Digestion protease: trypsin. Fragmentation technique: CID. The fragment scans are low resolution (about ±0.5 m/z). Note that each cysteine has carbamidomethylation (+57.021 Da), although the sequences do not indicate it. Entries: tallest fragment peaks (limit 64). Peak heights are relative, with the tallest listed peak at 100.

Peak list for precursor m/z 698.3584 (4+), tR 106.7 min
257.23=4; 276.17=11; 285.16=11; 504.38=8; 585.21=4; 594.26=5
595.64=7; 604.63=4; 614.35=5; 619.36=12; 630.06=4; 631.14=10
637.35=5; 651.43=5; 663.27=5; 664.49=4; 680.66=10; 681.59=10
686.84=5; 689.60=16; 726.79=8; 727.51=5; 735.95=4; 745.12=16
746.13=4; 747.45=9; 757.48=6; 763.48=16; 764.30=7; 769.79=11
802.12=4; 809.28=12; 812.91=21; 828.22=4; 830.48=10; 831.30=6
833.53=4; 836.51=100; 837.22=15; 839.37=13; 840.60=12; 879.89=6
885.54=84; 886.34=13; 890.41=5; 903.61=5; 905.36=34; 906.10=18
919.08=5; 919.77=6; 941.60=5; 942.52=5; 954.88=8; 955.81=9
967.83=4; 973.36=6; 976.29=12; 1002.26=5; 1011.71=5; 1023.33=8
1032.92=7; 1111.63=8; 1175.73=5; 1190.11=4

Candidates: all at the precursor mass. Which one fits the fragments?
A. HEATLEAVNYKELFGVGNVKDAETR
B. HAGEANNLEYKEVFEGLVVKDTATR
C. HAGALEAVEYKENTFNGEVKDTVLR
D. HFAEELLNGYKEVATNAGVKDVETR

Final answer: D, HFAEELLNGYKEVATNAGVKDVETR. b and y ions matched in the spectrum: 6 for A, 7 for B, 9 for C and 33 for D.

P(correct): 0.99
Assigned peaks:
257.23 a_2
276.17 y_2
285.16 b_2
504.38 y_4
614.35 b_5
619.36 y_5
631.14 y_12(2+)
680.66 y_13(2+)
726.79 y_20(3+)
727.51 b_6
735.95 y_14-H2O(2+)
745.12 y_14(2+)
747.45 y_6
763.48 b_21(3+) or y_21-H2O(3+)
769.79 y_21(3+)
809.28 y_15(2+)
836.51 y_23(3+)
839.37 b_23(3+)
885.54 y_24(3+) or y_8-H2O
890.41 y_16(2+)
903.61 y_8
919.08 y_17(2+)
976.29 y_18(2+)